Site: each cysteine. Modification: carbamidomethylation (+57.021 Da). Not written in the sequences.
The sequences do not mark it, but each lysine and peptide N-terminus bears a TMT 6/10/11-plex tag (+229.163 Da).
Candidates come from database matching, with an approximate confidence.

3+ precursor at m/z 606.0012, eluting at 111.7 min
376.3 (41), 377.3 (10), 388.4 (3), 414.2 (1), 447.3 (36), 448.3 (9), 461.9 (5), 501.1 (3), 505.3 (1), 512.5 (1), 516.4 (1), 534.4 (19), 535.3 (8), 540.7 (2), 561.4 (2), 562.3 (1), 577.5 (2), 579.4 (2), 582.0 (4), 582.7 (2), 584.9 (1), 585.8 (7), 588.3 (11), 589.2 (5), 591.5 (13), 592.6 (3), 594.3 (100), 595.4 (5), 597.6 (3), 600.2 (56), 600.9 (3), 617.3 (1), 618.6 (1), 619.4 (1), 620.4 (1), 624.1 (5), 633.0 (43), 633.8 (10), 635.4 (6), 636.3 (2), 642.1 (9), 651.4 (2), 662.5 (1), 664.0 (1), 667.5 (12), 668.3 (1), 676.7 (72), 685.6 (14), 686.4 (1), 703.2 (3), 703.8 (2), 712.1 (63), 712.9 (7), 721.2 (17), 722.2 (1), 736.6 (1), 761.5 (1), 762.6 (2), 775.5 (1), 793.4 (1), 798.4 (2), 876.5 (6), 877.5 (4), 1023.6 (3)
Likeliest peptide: DVFGLDFGTTSAK 0.99
Calculated mass: 1814.9820 Da; Intensity explained: 66%; Cleavages seen: 7 of 12; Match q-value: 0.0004; Species: Homo sapiens; Residues the ladder does not order: D1-D6
Marked peaks: 376.3 is y1, 377.3 is y1 iso1, 447.3 is y2, 448.3 is y2 iso1, 461.9 is y7-18^2, 534.4 is y3, 535.3 is y3 iso1, 540.7 is b8^2, 591.5 is b9^2 or b3, 600.2 is parent-18^3, 633.0 is b10-18^2, 635.4 is y4, 636.3 is y4 iso1, 642.1 is b10^2, 676.7 is b11-18^2, 685.6 is b11^2, 712.1 is b12-18^2, 721.2 is b12^2, 876.5 is b6, 877.5 is b6 iso1, 1023.6 is b7

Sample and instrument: organism=Homo sapiens. Sample details: fraction: 17. Proteolytic enzyme: trypsin. Note that the data were acquired on Orbitrap Fusion Lumos with CID fragmentation. Fragment masses are of low resolution, good to about 0.5 m/z.